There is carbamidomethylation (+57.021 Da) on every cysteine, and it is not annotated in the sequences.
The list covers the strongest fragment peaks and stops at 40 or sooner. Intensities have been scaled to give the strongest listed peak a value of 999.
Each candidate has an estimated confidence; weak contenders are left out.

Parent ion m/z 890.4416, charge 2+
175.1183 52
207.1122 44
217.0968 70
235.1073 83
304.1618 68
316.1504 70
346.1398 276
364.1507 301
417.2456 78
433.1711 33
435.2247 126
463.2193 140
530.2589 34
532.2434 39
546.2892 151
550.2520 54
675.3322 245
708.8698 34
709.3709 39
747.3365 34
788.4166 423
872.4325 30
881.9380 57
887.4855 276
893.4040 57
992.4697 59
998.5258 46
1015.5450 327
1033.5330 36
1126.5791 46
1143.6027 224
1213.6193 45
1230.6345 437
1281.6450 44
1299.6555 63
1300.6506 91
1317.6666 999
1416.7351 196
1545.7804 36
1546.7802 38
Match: FSEVSSQQVLEELER, probability 99%
Modifications: none
Chemical formula: C76H122N20O29
Theoretical neutral mass: 1778.8687 Da
Precursor mass error: -0.0 ppm
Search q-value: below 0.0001
Taxon: Ferrimicrobium acidiphilum
Measured neutral mass: 1778.869 Da
Order not fixed by the main ion series: F1-S2
Fragment matches:
175.1183 52 y1
207.1122 44 a2
217.0968 70 b2-H2O
235.1073 83 b2
304.1618 68 y2
316.1504 70 int SEV
346.1398 276 b3-H2O
364.1507 301 b3
417.2456 78 y3
433.1711 33 ?
435.2247 126 a4
463.2193 140 b4
530.2589 34 ?
532.2434 39 b5-H2O
546.2892 151 y4
550.2520 54 b5
675.3322 245 y5
708.8698 34 y12^2
709.3709 39 y12^2 M+1
747.3365 34 b7-H2O
788.4166 423 y6
872.4325 30 ?
881.9380 57 precursor-NH3^2
887.4855 276 y7
893.4040 57 b8
992.4697 59 b9
998.5258 46 y8-NH3
1015.5450 327 y8
1033.5330 36 ?
1126.5791 46 y9-NH3
1143.6027 224 y9
1213.6193 45 ?
1230.6345 437 y10
1281.6450 44 ?
1299.6555 63 y11-H2O
1300.6506 91 y11-NH3
1317.6666 999 y11
1416.7351 196 y12
1545.7804 36 y13
1546.7802 38 y13 M+1

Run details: Sampled organism(s): Ferrimicrobium acidiphilum DSM 19497. The sample: strain: DSM 19497; material: cells. The peptides come from proteins digested with trypsin. Spectra from Orbitrap Fusion, fragmentation method HCD.